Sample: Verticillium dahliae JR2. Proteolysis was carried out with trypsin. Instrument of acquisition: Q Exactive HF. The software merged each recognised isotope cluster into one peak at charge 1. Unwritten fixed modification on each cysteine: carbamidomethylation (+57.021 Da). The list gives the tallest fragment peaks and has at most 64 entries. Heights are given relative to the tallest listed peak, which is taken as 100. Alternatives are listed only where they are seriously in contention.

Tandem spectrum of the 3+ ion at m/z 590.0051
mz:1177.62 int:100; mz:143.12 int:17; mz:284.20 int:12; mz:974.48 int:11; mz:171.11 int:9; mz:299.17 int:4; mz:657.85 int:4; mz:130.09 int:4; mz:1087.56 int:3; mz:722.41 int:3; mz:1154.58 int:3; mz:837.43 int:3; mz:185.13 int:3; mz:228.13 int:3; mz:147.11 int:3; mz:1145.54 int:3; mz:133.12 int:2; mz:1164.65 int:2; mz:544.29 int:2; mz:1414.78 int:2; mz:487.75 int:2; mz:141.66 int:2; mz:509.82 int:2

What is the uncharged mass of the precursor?
It comes to 1766.993 Da, via (m/z − 1.00728) × 3.

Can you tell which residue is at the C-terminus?
Lysine (K)

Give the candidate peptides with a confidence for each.
* GLIAVAGVIHDVTDFIK (very strong)

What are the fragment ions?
[(147.11, "y1"), (722.41, "y6"), (837.43, "y7"), (974.48, "y8"), (487.75, "y8 2+"), (1087.56, "y9"), (544.29, "y9 2+"), (657.85, "y12 2+"), (171.11, "b2"), (284.20, "b3"), (130.09, "y1-NH3"), (143.12, "a2"), (228.13, "int(VAG)"), (299.17, "int(AVAG)")]

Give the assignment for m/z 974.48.
Peak at m/z 974.48, assigned y8: the last 8 residues (HDVTDFIK), charge 1+.

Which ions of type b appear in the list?
b2 and b3.